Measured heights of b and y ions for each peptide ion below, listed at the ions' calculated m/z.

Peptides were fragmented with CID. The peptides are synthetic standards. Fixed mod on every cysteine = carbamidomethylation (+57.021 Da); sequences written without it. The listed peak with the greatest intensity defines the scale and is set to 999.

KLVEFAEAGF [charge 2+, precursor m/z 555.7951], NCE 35
166.086; 220 = y1 / 223.108; 420 = y2 /
242.186; 40 = b2 / 294.145; 350 = y3 /
341.255; 280 = b3 / 409.226; 40 = b7++ /
423.187; 310 = y4 / 444.745; 50 = b8++ /
470.297; 470 = b4 / 473.256; 230 = b9++ /
494.225; 519 = y5 / 617.366; 719 = b5 /
641.293; 390 = y6 / 688.403; 559 = b6 /
770.336; 470 = y7 / 817.445; 839 = b7 /
869.404; 80 = y8 / 888.483; 999 = b8 /
945.504; 989 = b9

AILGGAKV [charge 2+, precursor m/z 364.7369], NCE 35
118.086; 100 = y1 / 185.128; 529 = b2 /
246.181; 30 = y2 / 272.676; 200 = y6++ /
298.213; 150 = b3 / 306.197; 150 = b7++ /
317.218; 10 = y3 / 329.218; 20 = y7++ /
355.234; 170 = b4 / 374.240; 80 = y4 /
412.255; 20 = b5 / 431.261; 420 = y5 /
483.293; 60 = b6 / 544.345; 999 = y6 /
611.388; 370 = b7

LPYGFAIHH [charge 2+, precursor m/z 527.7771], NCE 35
156.077; 50 = y1 / 211.144; 80 = b2 /
293.136; 30 = y2 / 312.666; 10 = y5++ /
374.207; 50 = b3 / 406.220; 60 = y3 /
422.709; 280 = y7++ / 431.229; 40 = b4 /
450.242; 20 = b8++ / 471.235; 999 = y8++ /
477.257; 100 = y4 / 578.297; 30 = b5 /
624.325; 80 = y5 / 649.334; 40 = b6 /
681.347; 210 = y6 / 762.419; 50 = b7 /
844.410; 240 = y7 / 899.477; 220 = b8 /
941.463; 30 = y8

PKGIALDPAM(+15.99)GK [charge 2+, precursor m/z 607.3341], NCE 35
204.134; 10 = y2 / 226.155; 120 = b2 /
283.176; 20 = b3 / 351.170; 20 = y3 /
396.261; 110 = b4 / 422.207; 10 = y4 /
467.298; 100 = b5 / 519.260; 999 = y5 /
534.281; 10 = b11++ / 558.808; 160 = y11++ /
580.382; 170 = b6 / 634.286; 170 = y6 /
695.409; 989 = b7 / 747.371; 160 = y7 /
818.408; 390 = y8 / 863.499; 30 = b9 /
931.492; 50 = y9 / 988.513; 420 = y10 /
1010.534; 30 = b10 / 1067.555; 20 = b11

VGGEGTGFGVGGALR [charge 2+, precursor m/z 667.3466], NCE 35
214.119; 20 = b3 / 288.203; 70 = y2 /
315.190; 50 = y7++ / 343.161; 110 = b4 /
359.240; 40 = y3 / 400.183; 20 = b5 /
416.262; 180 = y4 / 417.235; 20 = y9++ /
473.283; 999 = y5 / 496.270; 50 = y11++ /
501.230; 70 = b6 / 558.252; 40 = b7 /
560.791; 40 = y12++ / 572.352; 190 = y6 /
589.302; 350 = y13++ / 617.812; 260 = y14++ /
629.373; 909 = y7 / 705.320; 120 = b8 /
762.342; 40 = b9 / 776.441; 360 = y8 /
833.463; 919 = y9 / 861.410; 220 = b10 /
918.432; 60 = b11 / 934.510; 240 = y10 /
975.453; 20 = b12 / 991.532; 599 = y11 /
1046.490; 60 = b13 / 1120.575; 20 = y12 /
1159.574; 90 = b14 / 1177.596; 30 = y13 /
1234.617; 20 = y14

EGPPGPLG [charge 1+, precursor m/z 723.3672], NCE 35
286.176; 70 = y3 / 438.198; 50 = b5 /
440.250; 90 = y5 / 537.303; 999 = y6 /
594.325; 10 = y7 / 648.335; 150 = b7

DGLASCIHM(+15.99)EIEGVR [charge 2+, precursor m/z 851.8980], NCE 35
286.140; 60 = b3 / 331.209; 160 = y3 /
357.177; 40 = b4 / 425.210; 20 = y7++ /
444.209; 30 = b5 / 460.251; 140 = y4 /
493.740; 30 = y8++ / 573.336; 180 = y5 /
604.240; 50 = b6 / 622.276; 20 = b11++ /
630.297; 70 = y10++ / 673.813; 300 = y11++ /
686.797; 20 = b12++ / 702.378; 210 = y6 /
709.332; 270 = y12++ / 715.308; 40 = b13++ /
717.324; 60 = b7 / 764.842; 10 = b14++ /
765.874; 140 = y13++ / 794.385; 999 = y14++ /
854.383; 30 = b8 / 986.472; 639 = y8 /
1001.418; 90 = b9 / 1099.556; 170 = y9 /
1130.460; 100 = b10 / 1243.545; 130 = b11 /
1259.587; 130 = y10 / 1346.619; 150 = y11 /
1372.587; 160 = b12 / 1417.656; 50 = y12 /
1429.609; 20 = b13 / 1528.677; 150 = b14

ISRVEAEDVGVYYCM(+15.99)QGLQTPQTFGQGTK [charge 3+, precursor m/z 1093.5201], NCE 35
433.241; 10 = y4 / 456.293; 20 = b4 /
482.248; 30 = y9++ / 490.262; 170 = y5 /
532.772; 20 = y10++ / 585.336; 50 = b5 /
637.330; 90 = y6 / 653.344; 20 = y12++ /
656.373; 30 = b6 / 659.836; 10 = b12++ /
738.378; 130 = y7 / 741.367; 20 = b13++ /
745.884; 30 = y14++ / 785.415; 70 = b7 /
819.401; 40 = y15++ / 821.383; 20 = b14++ /
866.437; 30 = y8 / 894.900; 20 = b15++ /
899.417; 110 = y16++ / 900.442; 190 = b8 /
958.930; 50 = b16++ / 963.489; 999 = y9 /
980.948; 260 = y17++ / 987.440; 80 = b17++ /
999.511; 290 = b9 / 1043.982; 210 = b18++ /
1056.532; 100 = b10 / 1062.480; 460 = y18++ /
1064.537; 619 = y10 / 1108.012; 20 = b19++ /
1112.014; 10 = y19++ / 1140.525; 180 = y20++ /
1155.600; 500 = b11 / 1158.535; 460 = b20++ /
1190.059; 70 = y21++ / 1192.596; 190 = y11 /
1207.062; 20 = b21++ / 1247.573; 40 = y22++ /
1271.091; 50 = b22++ / 1305.680; 80 = y12 /
1318.664; 230 = b12 / 1321.615; 80 = b23++ /
1347.612; 40 = y24++ / 1362.701; 120 = y13 /
1395.149; 180 = b24++ / 1412.134; 20 = y25++ /
1423.660; 10 = b25++ / 1461.668; 20 = y26++ /
1481.727; 110 = b13 / 1487.689; 80 = b26++ /
1490.760; 30 = y14 / 1516.200; 70 = b27++ /
1566.724; 20 = b28++ / 1637.795; 10 = y15 /
1641.758; 20 = b14 / 1788.793; 20 = b15 /
1797.826; 20 = y16 / 1916.852; 10 = b16 /
1960.889; 10 = y17

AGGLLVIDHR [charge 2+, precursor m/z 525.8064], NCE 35
175.119; 60 = y1 / 186.087; 40 = b3 /
299.171; 230 = b4 / 312.178; 639 = y2 /
320.182; 20 = y5++ / 376.724; 110 = y6++ /
412.255; 390 = b5 / 427.205; 260 = y3 /
433.266; 90 = y7++ / 438.751; 10 = b9++ /
461.777; 240 = y8++ / 490.288; 100 = y9++ /
511.324; 370 = b6 / 540.289; 669 = y4 /
624.408; 100 = b7 / 639.357; 999 = y5 /
739.435; 100 = b8 / 752.441; 609 = y6 /
865.525; 10 = y7 / 876.494; 60 = b9 /
922.547; 10 = y8